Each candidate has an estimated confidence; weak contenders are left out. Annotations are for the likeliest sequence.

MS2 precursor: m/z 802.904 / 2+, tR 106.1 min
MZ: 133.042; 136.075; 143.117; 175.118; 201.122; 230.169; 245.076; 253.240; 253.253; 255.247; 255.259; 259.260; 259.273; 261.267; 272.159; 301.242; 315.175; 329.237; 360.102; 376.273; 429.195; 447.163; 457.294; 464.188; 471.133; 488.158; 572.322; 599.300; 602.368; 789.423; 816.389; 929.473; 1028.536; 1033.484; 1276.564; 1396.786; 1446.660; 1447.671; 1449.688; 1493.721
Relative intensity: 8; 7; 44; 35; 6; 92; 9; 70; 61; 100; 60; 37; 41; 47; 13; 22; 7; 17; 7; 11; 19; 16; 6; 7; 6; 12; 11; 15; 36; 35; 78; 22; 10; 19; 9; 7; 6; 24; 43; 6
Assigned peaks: imm. C(cam) 133.042, y1 175.118, cleaved tag 230.169, a1 301.242, b1 329.237, int. DED 360.102, y3-NH3 447.163, b2 457.294, y3 464.188, int. QDED 488.158, b3 572.322, y6 789.423, b5 816.389, b6 929.473, b7 1028.536, y8 1033.484, y10 1276.564
Ranking:
- [TMT6plex]-VQDEDIVLC[Carbamidomethyl]ER [firm, 99%]
Monoisotopic mass: 1603.8079 Da
Matched intensity: 37%
Cleavages seen: 8 of 10
Neutral mass: 1603.793 Da
Order taken from the database: E4-D5, C9-E10

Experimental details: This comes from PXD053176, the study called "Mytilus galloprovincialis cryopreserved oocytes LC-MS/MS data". The sample derives from Mytilus galloprovincialis. Recorded for this sample: material: oocytes; multiplexed conditions: seawater control, DMSO 1.5 M, ethylene glycol 1.5 M, each cryoprotectant with flash freezing or monitored slow freezing; fraction: 1. The enzyme used for digestion was trypsin. MS used: LTQ Orbitrap Elite.